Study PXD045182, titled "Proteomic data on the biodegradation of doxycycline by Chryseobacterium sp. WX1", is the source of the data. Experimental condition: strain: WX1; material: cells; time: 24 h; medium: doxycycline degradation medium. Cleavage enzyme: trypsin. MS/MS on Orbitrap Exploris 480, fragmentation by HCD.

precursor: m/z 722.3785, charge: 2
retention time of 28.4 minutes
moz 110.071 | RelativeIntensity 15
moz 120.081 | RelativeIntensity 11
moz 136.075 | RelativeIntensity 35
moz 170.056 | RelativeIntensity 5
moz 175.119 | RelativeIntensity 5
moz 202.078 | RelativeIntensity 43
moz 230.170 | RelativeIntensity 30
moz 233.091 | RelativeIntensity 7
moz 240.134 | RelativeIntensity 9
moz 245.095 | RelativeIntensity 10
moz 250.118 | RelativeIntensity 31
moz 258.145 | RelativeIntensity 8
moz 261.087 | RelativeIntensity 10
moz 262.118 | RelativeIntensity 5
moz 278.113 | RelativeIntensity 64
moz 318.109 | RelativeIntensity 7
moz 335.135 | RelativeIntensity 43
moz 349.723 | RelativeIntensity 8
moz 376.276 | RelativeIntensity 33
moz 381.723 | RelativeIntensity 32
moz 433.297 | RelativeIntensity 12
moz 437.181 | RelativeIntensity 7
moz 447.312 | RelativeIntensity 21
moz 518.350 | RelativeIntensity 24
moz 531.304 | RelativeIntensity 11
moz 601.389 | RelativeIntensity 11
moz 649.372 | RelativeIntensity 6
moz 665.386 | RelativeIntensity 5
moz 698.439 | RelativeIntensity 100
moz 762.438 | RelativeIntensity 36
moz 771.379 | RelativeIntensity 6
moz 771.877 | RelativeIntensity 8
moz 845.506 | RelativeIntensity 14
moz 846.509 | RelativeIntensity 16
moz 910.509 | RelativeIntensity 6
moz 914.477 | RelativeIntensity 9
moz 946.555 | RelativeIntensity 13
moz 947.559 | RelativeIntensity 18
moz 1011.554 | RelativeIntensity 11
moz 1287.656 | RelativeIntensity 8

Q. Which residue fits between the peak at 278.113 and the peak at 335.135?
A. The peaks are 57.022 apart, matching glycine (G) with residue mass 57.021.

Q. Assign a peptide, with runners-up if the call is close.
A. NYGVTFPM(+15.99)AAK(+229.16)
Probability correct: 0.99

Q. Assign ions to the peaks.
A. {"376.28": "y1", "447.31": "y2", "518.35": "y3", "665.39": "y4", "762.44": "y5", "381.72": "y5²⁺", "278.11": "b2", "335.14": "b3", "601.39": "y4-CH4SO", "698.44": "y5-CH4SO", "349.72": "y5-CH4SO²⁺", "845.51": "y6-CH4SO", "946.56": "y7-CH4SO", "261.09": "b2-NH3", "318.11": "b3-NH3", "250.12": "a2", "240.13": "int GVT-H2O", "245.10": "int PM(+15.99)", "258.15": "int GVT", "120.08": "imm F", "136.08": "imm Y", "230.17": "whole tag"}

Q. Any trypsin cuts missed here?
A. The peptide contains none.

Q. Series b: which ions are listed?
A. b2 and b3.